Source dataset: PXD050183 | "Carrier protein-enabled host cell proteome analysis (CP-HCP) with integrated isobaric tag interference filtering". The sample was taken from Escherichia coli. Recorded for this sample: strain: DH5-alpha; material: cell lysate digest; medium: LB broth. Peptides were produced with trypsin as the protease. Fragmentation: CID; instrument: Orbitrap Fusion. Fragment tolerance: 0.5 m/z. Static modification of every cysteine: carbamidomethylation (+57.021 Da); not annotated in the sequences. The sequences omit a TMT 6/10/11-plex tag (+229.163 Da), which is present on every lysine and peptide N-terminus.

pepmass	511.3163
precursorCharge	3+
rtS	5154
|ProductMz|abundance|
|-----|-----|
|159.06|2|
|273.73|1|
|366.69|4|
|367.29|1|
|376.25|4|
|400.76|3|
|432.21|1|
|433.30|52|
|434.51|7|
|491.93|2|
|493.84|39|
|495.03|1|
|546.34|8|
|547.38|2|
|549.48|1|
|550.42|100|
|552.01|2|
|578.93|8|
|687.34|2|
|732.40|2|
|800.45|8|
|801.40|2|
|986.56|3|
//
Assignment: DAGTLLWLGK
Assignment confidence: very strong
Elemental formula: C66[13C]8H120N14[15N]2O18 | Intensity explained: 93% | Backbone bonds with an ion: 5 of 9 | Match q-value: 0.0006 | Organism: Escherichia coli | Measured neutral mass: 1530.927 Da
Fragment assignments: 376.25 = y1 | 433.30 = y2 | 546.34 = y3 | 732.40 = y4 | 366.69 = y4^2+ | 687.34 = b5 | 800.45 = b6 | 400.76 = b6^2+ | 986.56 = b7 | 493.84 = b7^2+ | 550.42 = b8^2+ | 578.93 = b9^2+ | 159.06 = Imm-W | 547.38 = y3 M+1 | 801.40 = b6 M+1